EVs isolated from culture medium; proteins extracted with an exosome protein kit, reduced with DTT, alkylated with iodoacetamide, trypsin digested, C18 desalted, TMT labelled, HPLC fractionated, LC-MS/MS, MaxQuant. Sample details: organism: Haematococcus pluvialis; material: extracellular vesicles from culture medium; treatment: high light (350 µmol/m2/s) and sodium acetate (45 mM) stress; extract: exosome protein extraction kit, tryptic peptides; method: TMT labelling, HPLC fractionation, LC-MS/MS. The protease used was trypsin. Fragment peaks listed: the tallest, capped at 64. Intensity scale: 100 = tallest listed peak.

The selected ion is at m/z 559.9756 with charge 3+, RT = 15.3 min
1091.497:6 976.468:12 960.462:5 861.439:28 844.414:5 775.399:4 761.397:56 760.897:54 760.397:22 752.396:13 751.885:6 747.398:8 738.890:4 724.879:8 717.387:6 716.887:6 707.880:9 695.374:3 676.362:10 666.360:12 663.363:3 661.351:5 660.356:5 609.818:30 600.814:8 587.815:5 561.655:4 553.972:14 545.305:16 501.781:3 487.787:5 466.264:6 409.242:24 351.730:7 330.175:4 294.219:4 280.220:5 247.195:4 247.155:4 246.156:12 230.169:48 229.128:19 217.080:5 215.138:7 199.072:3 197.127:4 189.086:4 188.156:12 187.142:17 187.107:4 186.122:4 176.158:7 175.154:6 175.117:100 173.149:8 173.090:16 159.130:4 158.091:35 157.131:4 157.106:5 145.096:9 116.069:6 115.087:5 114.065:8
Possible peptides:
1. [TMT6plex]-K[TMT6plex]DDNADTLTAR, probability 0.99
Modified residues: a TMT 6/10/11-plex tag on the N-terminus and a TMT 6/10/11-plex tag on K1
Elemental formula: C64[13C]8H122N18[15N]2O25
Cleavages seen: 9 of 10
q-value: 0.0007
Precursor neutral mass: 1676.905 Da
Order taken from the database: D6-T7
Fragment annotation: y1 (175.117), cleaved tag (230.169), y1-NH3 (158.091), b7²⁺ (609.818), y8 (861.439), b3²⁺ (409.242), y2-NH3 (229.128), int. TL-CO (187.142), int. TA (173.090), precursor-H2O³⁺ (553.972), b10²⁺ (752.396), b8²⁺ (666.360), y9 (976.468), y2 (246.156), y6 (676.362), int. TA-CO (145.096), b9-H2O²⁺ (707.880), b7-H2O²⁺ (600.814), y7 (747.398), int. TL (215.138), b2²⁺ (351.730), b9²⁺+i (717.387), b9²⁺ (716.887), b4²⁺ (466.264), y10 (1091.497), int. DT (217.080), y8-NH3 (844.414), int. TL-H2O (197.127), y3-NH3 (330.175), int. DT-CO (189.086), b1²⁺ (294.219), int. DT-H2O (199.072), b5²⁺ (501.781)